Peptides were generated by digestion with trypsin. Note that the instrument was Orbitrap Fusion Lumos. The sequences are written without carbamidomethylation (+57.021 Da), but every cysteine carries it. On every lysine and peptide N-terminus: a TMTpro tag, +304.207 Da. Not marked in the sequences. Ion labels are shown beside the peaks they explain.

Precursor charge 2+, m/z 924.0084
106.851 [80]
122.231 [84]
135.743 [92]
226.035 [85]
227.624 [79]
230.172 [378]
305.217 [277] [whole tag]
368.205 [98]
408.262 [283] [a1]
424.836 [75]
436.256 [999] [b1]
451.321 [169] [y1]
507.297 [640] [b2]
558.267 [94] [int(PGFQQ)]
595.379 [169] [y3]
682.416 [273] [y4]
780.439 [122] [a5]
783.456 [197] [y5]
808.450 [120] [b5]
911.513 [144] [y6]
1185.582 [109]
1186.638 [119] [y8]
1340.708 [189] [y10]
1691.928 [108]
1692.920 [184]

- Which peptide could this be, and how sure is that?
  MAPGFQQTSGSK (0.99)

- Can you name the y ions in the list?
  y1, y3, y4, y5, y6, y8 and y10.

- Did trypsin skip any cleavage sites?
  The peptide contains none.

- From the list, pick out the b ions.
  b1, b2 and b5.

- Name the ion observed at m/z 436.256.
  At m/z 436.256 the ion is b1, which denotes the first residue (M), charge 1+.